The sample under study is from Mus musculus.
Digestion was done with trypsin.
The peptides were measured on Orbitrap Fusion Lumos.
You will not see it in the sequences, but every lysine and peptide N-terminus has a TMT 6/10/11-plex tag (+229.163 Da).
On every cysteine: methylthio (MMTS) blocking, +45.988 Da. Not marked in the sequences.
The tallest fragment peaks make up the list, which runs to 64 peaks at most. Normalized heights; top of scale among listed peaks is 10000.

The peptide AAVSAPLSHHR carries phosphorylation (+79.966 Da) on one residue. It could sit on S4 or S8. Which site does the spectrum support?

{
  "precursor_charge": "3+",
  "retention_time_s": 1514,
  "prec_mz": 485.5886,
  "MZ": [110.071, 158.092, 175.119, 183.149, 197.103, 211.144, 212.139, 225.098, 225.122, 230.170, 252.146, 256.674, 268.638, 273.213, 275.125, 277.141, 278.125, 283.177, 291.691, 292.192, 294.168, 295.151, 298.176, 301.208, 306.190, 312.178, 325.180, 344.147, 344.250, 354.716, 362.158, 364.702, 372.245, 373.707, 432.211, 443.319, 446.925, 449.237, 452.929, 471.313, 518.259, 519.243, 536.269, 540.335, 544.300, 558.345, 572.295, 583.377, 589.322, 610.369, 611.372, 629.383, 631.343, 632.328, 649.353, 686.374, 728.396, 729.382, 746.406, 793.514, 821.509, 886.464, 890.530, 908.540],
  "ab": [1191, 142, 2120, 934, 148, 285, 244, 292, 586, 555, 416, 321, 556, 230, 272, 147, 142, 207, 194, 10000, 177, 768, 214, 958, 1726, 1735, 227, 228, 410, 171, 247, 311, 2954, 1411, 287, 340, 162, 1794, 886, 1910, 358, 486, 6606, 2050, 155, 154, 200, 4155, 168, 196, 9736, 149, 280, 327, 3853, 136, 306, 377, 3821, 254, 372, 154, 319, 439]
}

The observation of y4 at 536.269, y5 at 649.353 and y6 at 746.406 is consistent with S4 and inconsistent with S8. Answer: S4 (AAVS(+79.97)APLSHHR).

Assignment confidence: 0.99
Marked peaks:
- Imm-H, 110.071
- y1-NH3, 158.092
- y1, 175.119
- internal PL-CO, 183.149
- internal SH-CO, 197.103
- internal PL, 211.144
- internal SH, 225.098
- y3++, 225.122
- intact tag, 230.170
- y4++, 268.638
- a1, 273.213
- internal HH, 275.125
- y2-H2O, 294.168
- y2-NH3, 295.151
- internal PLS, 298.176
- b1, 301.208
- y2, 312.178
- y5++, 325.180
- internal SHH-H2O, 344.147
- a2, 344.250
- internal SHH, 362.158
- y6-H2O++, 364.702
- b2, 372.245
- y6++, 373.707
- y3-NH3, 432.211
- a3, 443.319
- y3, 449.237
- prec-H3PO4+++, 452.929
- b3, 471.313
- y4-H2O, 518.259
- y4-NH3, 519.243
- y4, 536.269
- b4-H3PO4, 540.335
- b9++, 572.295
- b5-H3PO4, 611.372
- y5-H2O, 631.343
- y5-NH3, 632.328
- y5, 649.353
- y6-H2O, 728.396
- y6-NH3, 729.382
- y6, 746.406
- b7-H3PO4, 821.509
- y8-H3PO4, 886.464
- b8-H3PO4, 908.540